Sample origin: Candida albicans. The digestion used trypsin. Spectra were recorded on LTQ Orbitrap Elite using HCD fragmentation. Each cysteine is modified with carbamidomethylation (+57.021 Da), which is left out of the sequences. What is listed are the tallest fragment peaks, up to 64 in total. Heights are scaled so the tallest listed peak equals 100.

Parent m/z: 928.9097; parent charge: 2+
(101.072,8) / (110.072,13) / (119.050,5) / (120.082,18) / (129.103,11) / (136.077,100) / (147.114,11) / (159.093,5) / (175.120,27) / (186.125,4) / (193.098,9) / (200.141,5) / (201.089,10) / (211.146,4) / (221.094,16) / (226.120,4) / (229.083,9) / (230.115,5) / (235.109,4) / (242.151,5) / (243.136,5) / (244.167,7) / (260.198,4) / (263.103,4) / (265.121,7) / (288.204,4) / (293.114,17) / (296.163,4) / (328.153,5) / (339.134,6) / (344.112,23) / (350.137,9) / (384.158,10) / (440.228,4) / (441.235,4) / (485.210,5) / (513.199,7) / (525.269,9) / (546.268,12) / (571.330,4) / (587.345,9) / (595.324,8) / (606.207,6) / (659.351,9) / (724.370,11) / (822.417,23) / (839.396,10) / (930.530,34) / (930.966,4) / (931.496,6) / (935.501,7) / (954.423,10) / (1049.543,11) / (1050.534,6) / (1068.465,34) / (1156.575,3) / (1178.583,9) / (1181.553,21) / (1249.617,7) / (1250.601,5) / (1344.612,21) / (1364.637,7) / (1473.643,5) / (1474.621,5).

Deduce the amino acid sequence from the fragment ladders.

At charge 2+, a precursor m/z of 928.9097 gives a neutral mass of 1855.805 Da.

y-ion series, C-terminus onward, starting at 19.018 (water plus a proton):
y1 175.120: +156.102 = R
y2 288.204: +113.084 = L/I
y(n) 595.324: +307.120 = an unread stretch
y(n) 724.370: +129.046 = E
y(n) 839.396: +115.026 = D
y(n) 954.423: +115.027 = D
y(n) 1068.465: +114.042 = N
y(n) 1181.553: +113.088 = L/I
y(n) 1344.612: +163.059 = Y
Going from the last y ion to the whole peptide (MH+): 512.20 = an unread stretch

Reading the b ions from the N-terminus, with a proton (1.007) as the start:
b2 221.094: +220.087 = perhaps G + Y (order unknown)
b3 384.158: +163.064 = Y
b4 513.199: +129.041 = E

That gives {220.087}YEYLNDDE{307.120}LR; these steps do not settle the rest. Each L may be isoleucine.

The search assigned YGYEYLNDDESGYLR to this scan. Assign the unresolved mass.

Gap 220.087 -> YG (220.085)
Gap 307.120 -> SGY (307.117)
Peptide mass: 1855.790 Da (calculated).

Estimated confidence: near certain, 99%
Peaks accounted for: 136.077 imm(Y), 175.120 y1, 193.098 a2, 221.094 b2, 265.121 internal YE-CO, 288.204 y2, 293.114 internal YE, 350.137 internal GYE, 384.158 b3, 485.210 a4, 513.199 b4, 595.324 y5, 724.370 y6, 839.396 y7, 954.423 y8, 1068.465 y9, 1181.553 y10, 1344.612 y11